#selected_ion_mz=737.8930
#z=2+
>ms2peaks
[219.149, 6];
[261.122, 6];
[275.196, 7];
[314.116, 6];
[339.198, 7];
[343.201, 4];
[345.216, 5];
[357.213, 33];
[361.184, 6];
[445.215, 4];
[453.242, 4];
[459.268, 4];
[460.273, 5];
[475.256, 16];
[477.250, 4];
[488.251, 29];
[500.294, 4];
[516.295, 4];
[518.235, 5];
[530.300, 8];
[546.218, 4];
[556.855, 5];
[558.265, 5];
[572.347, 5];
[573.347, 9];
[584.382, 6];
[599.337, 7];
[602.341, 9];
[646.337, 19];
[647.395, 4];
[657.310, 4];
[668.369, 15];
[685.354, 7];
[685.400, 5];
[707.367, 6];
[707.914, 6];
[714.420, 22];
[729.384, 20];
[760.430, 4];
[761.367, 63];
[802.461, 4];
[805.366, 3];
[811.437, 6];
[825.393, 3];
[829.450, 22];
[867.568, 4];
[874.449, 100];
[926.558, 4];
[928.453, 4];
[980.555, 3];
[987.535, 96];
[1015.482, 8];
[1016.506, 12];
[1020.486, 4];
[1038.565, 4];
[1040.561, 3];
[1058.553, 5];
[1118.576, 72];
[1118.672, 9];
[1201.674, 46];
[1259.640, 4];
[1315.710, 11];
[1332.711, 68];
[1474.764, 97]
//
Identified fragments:
460.273 → y4
646.337 → y6
761.367 → y7
874.449 → y8
987.535 → y9
1118.576 → y10
1332.711 → y11
357.213 → b3
488.251 → b4
714.420 → b6
829.450 → b7
339.198 → b3-H2O
811.437 → b7-H2O
729.384 → precursor-NH3^2
530.300 → int. AK(hib)ML
572.347 → int. K(hib)MLL
Candidates: {"AAK(hib)MLLDGEIEAK": 0.90}
Modifications: hydroxyisobutyrylation on K3 | Elemental formula: C64H111N15O22S | Calculated mass: 1473.7749 Da | Mass error: -2.3 ppm | Bond coverage: 7 of 12 | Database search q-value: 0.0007 | Organism: Mus musculus | Residues the ladder does not order: G8-E9, I10-K13

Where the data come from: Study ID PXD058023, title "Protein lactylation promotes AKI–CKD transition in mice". This one is from Mus musculus. Conditions of this sample: material: kidney. Proteolytic enzyme: trypsin. Measured on timsTOF Pro. Note that fragments of known charge are reported as if singly charged.